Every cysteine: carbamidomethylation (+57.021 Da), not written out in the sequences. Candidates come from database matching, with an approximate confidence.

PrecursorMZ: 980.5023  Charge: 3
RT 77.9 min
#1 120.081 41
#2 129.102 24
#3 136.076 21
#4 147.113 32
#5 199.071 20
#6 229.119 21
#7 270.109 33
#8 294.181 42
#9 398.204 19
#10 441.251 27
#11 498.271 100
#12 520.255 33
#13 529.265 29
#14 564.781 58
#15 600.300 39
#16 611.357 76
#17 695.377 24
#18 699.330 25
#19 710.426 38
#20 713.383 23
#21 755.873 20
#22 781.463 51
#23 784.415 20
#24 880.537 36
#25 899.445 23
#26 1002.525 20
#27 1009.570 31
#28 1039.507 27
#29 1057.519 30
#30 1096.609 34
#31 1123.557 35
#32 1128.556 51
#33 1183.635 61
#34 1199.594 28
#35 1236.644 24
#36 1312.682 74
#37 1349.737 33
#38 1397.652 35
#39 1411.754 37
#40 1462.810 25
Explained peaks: y1 = 147.113; y2 = 294.181; y3 = 441.251; y4 = 498.271; y5 = 611.357; y6 = 710.426; y7 = 781.463; y8 = 880.537; y9 = 1009.570; y10 = 1096.609; y11 = 1183.635; y12 = 1312.682; y13 = 1411.754; b5 = 398.204; b7 = 600.300; b8 = 713.383; b9 = 784.415; b10 = 899.445; b12 = 1057.519; b13 = 1128.556; b14 = 1199.594; y1-H2O = 129.102; b8-H2O = 695.377; b12-H2O = 1039.507; b16-H2O = 1397.652; int. VE = 229.119; imm(F) = 120.081
First choice: TGPAATTLADSAAAESLVESSEVAVIGFFK (confidence 99%)
Modifications: none; Theoretical neutral mass: 2938.4811 Da; Mass error: +1.3 ppm; Intensity explained: 74%; Bonds covered: 21 of 29; Protein: Protein disulfide-isomerase (P4HB, P21195); Residues: 134-163; Observed mass: 2938.485 Da

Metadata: Origin (species): Oryctolagus cuniculus. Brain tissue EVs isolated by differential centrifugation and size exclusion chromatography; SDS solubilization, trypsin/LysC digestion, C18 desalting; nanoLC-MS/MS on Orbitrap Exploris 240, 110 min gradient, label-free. Experimental condition: material: brain-derived extracellular vesicles. Cleaved with trypsin. Instrument of acquisition: Orbitrap Exploris 240.